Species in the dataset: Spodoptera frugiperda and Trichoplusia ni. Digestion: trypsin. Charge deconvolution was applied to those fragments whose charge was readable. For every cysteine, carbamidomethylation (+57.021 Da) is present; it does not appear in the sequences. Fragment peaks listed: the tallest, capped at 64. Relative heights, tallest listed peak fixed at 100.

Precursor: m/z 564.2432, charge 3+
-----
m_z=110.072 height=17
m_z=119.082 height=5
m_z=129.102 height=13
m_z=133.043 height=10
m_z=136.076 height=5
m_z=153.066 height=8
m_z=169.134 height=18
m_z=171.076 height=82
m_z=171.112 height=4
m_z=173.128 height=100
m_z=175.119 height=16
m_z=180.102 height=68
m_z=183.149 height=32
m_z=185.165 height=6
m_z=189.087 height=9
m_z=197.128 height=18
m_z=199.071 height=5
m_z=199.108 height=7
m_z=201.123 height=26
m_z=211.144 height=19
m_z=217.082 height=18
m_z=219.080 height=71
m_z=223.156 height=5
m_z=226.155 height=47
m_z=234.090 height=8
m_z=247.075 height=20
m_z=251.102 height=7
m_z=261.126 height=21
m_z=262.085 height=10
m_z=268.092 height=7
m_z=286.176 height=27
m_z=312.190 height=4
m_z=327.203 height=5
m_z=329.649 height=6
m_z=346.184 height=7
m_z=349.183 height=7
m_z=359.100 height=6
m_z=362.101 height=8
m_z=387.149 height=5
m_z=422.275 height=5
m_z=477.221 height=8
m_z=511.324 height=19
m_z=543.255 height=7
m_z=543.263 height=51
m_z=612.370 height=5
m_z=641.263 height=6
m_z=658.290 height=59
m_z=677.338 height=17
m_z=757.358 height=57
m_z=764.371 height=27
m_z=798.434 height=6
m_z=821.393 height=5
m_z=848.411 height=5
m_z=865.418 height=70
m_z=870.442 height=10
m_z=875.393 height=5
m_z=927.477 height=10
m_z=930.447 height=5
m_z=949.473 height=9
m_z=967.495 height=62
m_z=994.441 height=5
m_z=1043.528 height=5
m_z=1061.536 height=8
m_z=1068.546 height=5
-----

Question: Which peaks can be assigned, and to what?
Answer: 175.12 = y1, 349.18 = y3, 543.26 = y5, 658.29 = y6, 329.65 = y6^2, 757.36 = y7, 870.44 = y8, 967.50 = y9, 1068.55 = y10, 247.08 = b2, 362.10 = b3, 641.26 = y6-17, 219.08 = a2, 312.19 = internal TPI, 110.07 = H immonium, 133.04 = C(cam) immonium

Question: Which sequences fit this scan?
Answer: DMDTCTPIVN[Deamidated]GHSSR
Posterior probability: 99%
Close rivals: none in contention